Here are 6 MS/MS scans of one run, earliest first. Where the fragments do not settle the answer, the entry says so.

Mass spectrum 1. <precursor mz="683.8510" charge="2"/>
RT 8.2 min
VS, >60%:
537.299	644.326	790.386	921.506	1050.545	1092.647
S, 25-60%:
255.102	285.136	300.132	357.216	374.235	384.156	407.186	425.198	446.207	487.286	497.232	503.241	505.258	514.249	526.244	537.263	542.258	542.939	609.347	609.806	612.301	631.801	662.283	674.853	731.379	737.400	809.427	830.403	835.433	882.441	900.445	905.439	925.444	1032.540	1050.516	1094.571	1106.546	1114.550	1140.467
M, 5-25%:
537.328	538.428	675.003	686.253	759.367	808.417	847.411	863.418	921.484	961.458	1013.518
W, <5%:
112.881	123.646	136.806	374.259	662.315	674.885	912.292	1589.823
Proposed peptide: M[Carbamidomethyl]KEIAEAYLGGK
Posterior probability: 0.35
Not ruled out: MK[Carbamidomethyl]EIAEAYLGGK [0.15]; [Carbamidomethyl]-MKEIAEAYLGGK [0.15]
Localization is not certain.
Peaks accounted for (first sequence): b2-NH3 (300.13) | y4-NH3 (357.22) | y4 (374.24) | b7-NH3 2+ (407.19) | b3 (446.21) | b8 2+ (497.23) | y5 (537.30) | b4-NH3 (542.26) | prec-H2O 2+ (674.85) | b6 (759.37) | y8 (808.42) | b7 (830.40) | y9 (921.51) | y10-H2O (1032.54) | y10 (1050.55) | b9 (1106.55)

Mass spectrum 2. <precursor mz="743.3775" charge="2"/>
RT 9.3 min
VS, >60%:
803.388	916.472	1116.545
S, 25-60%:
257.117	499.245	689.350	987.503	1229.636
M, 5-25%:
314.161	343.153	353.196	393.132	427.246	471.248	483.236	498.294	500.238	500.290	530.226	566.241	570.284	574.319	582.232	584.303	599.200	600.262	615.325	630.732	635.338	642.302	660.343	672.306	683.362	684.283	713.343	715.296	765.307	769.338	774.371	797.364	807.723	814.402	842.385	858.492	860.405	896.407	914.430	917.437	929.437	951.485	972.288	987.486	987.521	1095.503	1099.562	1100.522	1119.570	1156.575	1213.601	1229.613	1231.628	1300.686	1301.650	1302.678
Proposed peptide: [Carbamidomethyl]-GAAIEALNDGELQK
Posterior probability: 0.70
Not ruled out: n/a
Peaks accounted for: b5 (499.25) | b6 (570.28) | y5 (574.32) | y11 2+ (615.33) | y6-NH3 (672.31) | b7 (683.36) | y6 (689.35) | y7 (803.39) | y8 (916.47) | y9 (987.50) | y10 (1116.55) | y11 (1229.64) | y12 (1300.69)

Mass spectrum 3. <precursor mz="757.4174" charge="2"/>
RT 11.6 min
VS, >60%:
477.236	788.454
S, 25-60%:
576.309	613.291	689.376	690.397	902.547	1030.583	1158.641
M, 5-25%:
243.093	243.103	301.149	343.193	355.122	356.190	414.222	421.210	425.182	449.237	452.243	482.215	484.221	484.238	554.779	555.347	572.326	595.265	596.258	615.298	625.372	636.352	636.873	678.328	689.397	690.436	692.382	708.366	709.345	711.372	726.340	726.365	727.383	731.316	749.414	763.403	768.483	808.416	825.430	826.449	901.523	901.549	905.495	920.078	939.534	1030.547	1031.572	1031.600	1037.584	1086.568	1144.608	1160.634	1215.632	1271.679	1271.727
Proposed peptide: [Carbamidomethyl]-GQIQEIVLVGGSTR
Posterior probability: 0.25
Not ruled out: n/a
Peaks accounted for: b2 (243.10) | internal-VGGS (301.15) | b3 (356.19) | y5 (477.24) | y6 (576.31) | b5-NH3 (596.26) | b5 (613.29) | y7 (689.40) | b6-H2O (708.37) | b6-NH3 (709.35) | b6 (726.37) | y8 (788.45) | b7-NH3 (808.42) | b7 (825.43) | y9 (901.55) | y10 (1030.58) | b9 (1037.58) | y11 (1158.64) | y12 (1271.73)

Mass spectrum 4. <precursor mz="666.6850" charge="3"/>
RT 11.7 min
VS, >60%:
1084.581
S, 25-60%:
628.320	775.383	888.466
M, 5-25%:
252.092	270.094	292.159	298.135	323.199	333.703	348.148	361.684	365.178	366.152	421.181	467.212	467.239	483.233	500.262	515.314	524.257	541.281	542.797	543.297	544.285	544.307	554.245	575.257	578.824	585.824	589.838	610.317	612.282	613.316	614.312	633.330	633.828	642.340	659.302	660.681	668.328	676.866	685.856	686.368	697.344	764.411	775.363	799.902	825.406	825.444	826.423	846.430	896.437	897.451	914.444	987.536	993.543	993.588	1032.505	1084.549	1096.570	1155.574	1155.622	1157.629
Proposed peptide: [Carbamidomethyl]-QTLEVSQAPVIFSHSAAR
Posterior probability: 0.35
Not ruled out: n/a
Peaks accounted for: y5-NH3 (524.26) | y5 (541.28) | y10 2+ (542.80) | y10 2+ M+1 (543.30) | internal-PVIFS (544.31) | b5-H2O (610.32) | b5 (628.32) | y12-H2O 2+ (633.33) | y12-NH3 2+ (633.83) | y12 2+ (642.34) | prec-H2O 3+ (660.68) | y13-H2O 2+ (676.87) | y13 2+ (685.86) | b6-H2O (697.34) | y7 (775.38) | y15 2+ (799.90) | b7-H2O (825.41) | y8 (888.47) | b8-H2O (896.44) | b8 (914.44) | y9 (987.54) | y10 (1084.58) | y11 (1155.62)

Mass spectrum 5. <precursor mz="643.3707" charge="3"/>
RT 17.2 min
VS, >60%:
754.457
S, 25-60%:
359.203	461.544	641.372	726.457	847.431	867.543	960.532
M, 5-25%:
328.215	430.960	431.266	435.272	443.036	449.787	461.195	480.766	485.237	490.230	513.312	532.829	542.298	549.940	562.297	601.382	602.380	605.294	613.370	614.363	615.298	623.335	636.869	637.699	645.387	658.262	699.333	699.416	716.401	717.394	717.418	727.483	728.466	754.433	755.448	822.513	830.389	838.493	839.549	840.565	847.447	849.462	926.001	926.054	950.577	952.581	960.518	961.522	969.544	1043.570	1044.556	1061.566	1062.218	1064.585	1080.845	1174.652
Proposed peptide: [Carbamidomethyl]-RIVSQLLTLMDGLKQR
Posterior probability: 0.65
Not ruled out: n/a
Peaks accounted for: y3 (431.27) | y8 2+ (480.77) | b4 (513.31) | b9-NH3 2+ (532.83) | y5 (601.38) | prec-NH3 3+ (637.70) | b5 (641.37) | y6 (716.40) | a6 (726.46) | b6 (754.46) | a7 (839.55) | y7 (847.45) | b7 (867.54) | b8-H2O (950.58) | y8 (960.53) | y9-H2O (1043.57) | y9-NH3 (1044.56) | y9 (1061.57) | y10 (1174.65)

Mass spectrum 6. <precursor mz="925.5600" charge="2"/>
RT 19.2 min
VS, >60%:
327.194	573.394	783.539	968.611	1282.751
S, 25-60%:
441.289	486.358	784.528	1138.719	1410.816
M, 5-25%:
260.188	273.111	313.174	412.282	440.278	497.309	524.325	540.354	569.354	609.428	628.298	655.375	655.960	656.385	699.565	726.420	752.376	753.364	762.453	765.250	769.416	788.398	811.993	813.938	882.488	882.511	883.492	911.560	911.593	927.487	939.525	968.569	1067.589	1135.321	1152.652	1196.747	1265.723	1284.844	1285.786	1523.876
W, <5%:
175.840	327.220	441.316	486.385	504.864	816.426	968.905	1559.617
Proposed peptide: [Carbamidomethyl]-VAVLGASGGIGQPLSLLLK
Posterior probability: 0.75
Not ruled out: n/a
Peaks accounted for: y4 (486.36) | b5 (497.31) | y5 (573.39) | b7 (655.38) | y16 2+ (762.45) | b9 (769.42) | y7 (783.54) | y17 2+ (811.99) | b10 (882.51) | y8 (911.59) | b11 (939.53) | y9 (968.61) | b12 (1067.59) | y11 (1138.72) | y13-NH3 (1265.72) | y13 (1282.75) | y15 (1410.82)

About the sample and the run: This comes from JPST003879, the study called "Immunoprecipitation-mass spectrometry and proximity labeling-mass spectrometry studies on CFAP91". Species of origin: Mus musculus. Experimental condition: method: nanoLC-MS/MS, timsTOF Pro. Peptides were produced with trypsin as the protease.